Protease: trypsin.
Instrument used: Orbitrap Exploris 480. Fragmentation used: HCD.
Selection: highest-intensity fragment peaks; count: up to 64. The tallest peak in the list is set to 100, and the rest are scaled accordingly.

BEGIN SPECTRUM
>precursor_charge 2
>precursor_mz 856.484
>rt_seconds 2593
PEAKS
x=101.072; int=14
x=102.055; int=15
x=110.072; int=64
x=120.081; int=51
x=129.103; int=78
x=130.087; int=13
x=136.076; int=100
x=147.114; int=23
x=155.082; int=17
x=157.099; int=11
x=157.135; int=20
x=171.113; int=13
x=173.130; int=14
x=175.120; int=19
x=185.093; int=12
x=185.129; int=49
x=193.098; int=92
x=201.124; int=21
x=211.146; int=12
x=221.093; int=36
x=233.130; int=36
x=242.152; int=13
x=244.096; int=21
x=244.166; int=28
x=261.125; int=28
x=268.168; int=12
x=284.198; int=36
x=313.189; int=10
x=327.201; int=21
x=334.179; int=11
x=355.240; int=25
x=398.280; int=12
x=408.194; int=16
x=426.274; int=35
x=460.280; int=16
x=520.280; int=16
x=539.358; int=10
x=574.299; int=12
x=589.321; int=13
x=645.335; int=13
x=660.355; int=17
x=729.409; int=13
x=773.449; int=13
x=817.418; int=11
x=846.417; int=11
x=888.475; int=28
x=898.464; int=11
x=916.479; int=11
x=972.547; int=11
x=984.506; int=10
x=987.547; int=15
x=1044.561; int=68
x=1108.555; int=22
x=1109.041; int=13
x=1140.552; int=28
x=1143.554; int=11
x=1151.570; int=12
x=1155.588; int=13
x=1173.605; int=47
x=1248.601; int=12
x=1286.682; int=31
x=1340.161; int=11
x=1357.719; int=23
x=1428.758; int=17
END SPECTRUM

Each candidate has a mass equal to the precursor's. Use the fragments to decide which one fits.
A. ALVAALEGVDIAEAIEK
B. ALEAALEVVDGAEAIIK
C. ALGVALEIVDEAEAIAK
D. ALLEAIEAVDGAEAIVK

Answer: A, ALVAALEGVDIAEAIEK.

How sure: very high, 99%
Peak labels: y1 = 147.114 | y4 = 460.280 | y5 = 589.321 | y6 = 660.355 | y7 = 773.449 | y8 = 888.475 | y9 = 987.547 | y10 = 1044.561 | y11 = 1173.605 | y12 = 1286.682 | y13 = 1357.719 | y14 = 1428.758 | b2 = 185.129 | b3 = 284.198 | b4 = 355.240 | b5 = 426.274 | b6 = 539.358 | y1-H2O = 129.103 | y1-NH3 = 130.087 | y11-H2O = 1155.588 | a2 = 157.135 | a5 = 398.280 | internal-VAA = 242.152 | immonium E = 102.055